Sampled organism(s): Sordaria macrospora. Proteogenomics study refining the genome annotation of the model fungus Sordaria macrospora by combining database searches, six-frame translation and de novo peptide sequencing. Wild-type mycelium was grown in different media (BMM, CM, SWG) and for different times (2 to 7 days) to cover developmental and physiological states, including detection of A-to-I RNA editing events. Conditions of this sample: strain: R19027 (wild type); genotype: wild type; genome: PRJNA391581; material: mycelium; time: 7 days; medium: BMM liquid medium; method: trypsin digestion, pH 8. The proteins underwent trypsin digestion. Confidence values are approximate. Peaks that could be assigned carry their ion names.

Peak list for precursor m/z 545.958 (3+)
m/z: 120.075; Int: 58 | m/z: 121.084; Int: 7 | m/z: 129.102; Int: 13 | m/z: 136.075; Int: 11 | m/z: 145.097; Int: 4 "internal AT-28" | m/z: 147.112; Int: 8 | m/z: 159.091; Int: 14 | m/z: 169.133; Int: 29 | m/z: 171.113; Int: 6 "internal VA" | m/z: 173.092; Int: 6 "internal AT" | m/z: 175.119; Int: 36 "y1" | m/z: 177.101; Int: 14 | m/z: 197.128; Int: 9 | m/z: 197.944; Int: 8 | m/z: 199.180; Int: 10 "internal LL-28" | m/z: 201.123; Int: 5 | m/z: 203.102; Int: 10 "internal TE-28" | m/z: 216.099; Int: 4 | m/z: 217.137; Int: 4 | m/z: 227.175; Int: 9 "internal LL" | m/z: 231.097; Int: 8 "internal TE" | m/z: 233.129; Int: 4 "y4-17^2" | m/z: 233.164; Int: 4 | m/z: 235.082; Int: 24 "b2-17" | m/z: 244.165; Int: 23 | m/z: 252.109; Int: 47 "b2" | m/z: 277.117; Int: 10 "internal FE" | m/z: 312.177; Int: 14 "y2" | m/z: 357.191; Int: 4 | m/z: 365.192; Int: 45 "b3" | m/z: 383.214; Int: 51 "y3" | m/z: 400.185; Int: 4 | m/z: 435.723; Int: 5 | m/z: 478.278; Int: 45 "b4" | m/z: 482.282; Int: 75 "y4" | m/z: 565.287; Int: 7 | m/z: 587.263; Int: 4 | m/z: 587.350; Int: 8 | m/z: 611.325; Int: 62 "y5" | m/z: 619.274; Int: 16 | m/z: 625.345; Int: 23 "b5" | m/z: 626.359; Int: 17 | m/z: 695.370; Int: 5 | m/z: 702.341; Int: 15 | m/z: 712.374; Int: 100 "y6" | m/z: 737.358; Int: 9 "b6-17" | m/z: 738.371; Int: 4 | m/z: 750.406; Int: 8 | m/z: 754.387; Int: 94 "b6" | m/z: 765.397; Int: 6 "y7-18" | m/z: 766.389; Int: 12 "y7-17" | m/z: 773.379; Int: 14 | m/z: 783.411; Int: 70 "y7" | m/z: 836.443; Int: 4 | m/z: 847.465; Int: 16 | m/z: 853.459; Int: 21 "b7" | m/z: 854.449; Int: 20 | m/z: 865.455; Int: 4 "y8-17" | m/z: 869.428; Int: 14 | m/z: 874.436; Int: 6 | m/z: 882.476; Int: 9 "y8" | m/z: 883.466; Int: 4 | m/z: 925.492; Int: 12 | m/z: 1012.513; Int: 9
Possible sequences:
1. NHLLFEVATEVAHR (very high)
Modified residues: none
Intensity explained: 67%
Bonds covered: 12 of 13
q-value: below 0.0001
Species: Sordaria macrospora
Order taken from the database: N1-H2
Likely co-fragmented peptide: GFPVSEM[+15.9949]TAHFWGR [z=3] - y4 565.287, y5 702.341, y6 773.379, y7 874.436